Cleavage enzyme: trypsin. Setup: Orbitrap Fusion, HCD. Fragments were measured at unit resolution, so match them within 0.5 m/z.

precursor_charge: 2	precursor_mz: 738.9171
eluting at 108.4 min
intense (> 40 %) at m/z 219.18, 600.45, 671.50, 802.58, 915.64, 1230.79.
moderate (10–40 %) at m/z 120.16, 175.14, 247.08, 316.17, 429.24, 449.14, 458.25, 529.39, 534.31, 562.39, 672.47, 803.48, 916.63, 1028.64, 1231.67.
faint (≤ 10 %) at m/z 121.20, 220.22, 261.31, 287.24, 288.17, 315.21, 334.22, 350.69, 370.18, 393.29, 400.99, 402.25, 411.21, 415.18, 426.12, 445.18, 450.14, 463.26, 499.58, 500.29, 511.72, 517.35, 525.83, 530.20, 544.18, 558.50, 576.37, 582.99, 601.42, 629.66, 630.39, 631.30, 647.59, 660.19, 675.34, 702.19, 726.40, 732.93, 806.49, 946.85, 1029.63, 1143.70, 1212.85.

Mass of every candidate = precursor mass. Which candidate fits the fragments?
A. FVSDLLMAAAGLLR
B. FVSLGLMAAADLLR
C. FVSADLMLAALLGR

A fits best. The b and y ions that match come to 18 for A, 7 for B and 8 for C.

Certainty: secure, 99%
Fragment annotation:
802.58 → y8
219.18 → a2
915.64 → y9
600.45 → y6
671.50 → y7
1230.79 → y12
458.25 → y4
247.08 → b2
803.48 → y8 isotope
316.17 → b3-H2O
529.39 → y5
1231.67 → y12 isotope
449.14 → b4
1028.64 → y10
534.31 → a5
916.63 → y9 isotope
672.47 → y7 isotope
175.14 → y1
562.39 → b5
544.18 → b5-H2O
601.42 → y6 isotope
675.34 → b6
334.22 → b3
288.17 → y2
647.59 → a6
1143.70 → y11
530.20 → y5 isotope
1212.85 → y12-H2O
1029.63 → y10 isotope
806.49 → b7
450.14 → b4 isotope